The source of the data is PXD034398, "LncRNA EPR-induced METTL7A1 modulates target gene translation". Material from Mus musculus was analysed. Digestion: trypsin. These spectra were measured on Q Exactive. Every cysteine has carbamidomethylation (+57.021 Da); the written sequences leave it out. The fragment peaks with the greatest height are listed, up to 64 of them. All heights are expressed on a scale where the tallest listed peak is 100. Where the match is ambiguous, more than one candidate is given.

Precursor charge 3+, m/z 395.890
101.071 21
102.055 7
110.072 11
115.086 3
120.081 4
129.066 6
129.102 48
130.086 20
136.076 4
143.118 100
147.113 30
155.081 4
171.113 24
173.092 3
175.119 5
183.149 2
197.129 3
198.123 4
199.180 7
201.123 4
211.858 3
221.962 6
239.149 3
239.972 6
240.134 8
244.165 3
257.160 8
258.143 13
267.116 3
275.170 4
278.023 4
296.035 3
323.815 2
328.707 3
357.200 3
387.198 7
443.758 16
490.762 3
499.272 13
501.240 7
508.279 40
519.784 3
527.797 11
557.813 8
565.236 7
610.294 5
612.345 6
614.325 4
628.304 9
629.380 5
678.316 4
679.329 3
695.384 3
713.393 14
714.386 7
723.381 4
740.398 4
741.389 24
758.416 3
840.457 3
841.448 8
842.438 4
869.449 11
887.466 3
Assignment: AVETRPSGLQK
Confidence: very high, 99%
Mods: none; Formula: C50H88N16O17; Theoretical neutral mass: 1184.6513 Da; Explained intensity: 65%; Bonds covered: 6 of 10; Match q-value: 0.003; Observed mass: 1184.648 Da; Stretches of unproven order: T4-S7, G8-L9
Ion assignments: 147.11 -> y1, 275.17 -> y2, 443.76 -> y8 2+, 508.28 -> y9 2+, 557.81 -> y10 2+, 171.11 -> b2, 741.39 -> b7, 129.10 -> y1-H2O, 130.09 -> y1-NH3, 257.16 -> y2-H2O, 258.14 -> y2-NH3, 499.27 -> y9-H2O 2+, 723.38 -> b7-H2O, 143.12 -> a2, 713.39 -> a7, 387.20 -> int. ETR, 101.07 -> imm Q, 102.06 -> imm E